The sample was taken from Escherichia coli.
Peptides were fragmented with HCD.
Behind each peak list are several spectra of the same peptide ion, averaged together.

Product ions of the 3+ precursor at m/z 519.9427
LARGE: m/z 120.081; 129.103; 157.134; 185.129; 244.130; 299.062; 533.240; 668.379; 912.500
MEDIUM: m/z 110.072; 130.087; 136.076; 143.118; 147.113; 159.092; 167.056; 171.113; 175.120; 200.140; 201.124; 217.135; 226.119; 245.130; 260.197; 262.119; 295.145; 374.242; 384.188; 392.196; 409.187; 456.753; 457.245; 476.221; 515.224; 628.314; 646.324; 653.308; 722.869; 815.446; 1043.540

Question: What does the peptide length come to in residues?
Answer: It contains 13 residues.

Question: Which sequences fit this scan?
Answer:
1) LGTDKMPFFFNLK: high, 99%

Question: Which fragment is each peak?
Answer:
- F immonium, 120.08
- y1-18, 129.10
- y1-17, 130.09
- a2, 143.12
- y1, 147.11
- b2, 171.11
- internal PF-28, 217.14
- internal DK, 244.13
- internal PF, 245.13
- y2, 260.20
- internal FN, 262.12
- internal FF, 295.15
- y3, 374.24
- internal PFF, 392.20
- internal FFN, 409.19
- y7(2+), 456.75
- internal TDKM, 476.22
- b6-18, 628.31
- b6, 646.32
- internal PFFFN, 653.31
- y5, 668.38
- y12(2+), 722.87
- y6, 815.45
- y7, 912.50
- y8, 1043.54

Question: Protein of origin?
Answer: Quinone-dependent D-lactate dehydrogenase (dld, P06149), residues 332 to 344.

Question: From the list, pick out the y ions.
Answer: y1, y2, y3, y5, y6, y7, y8 and y12.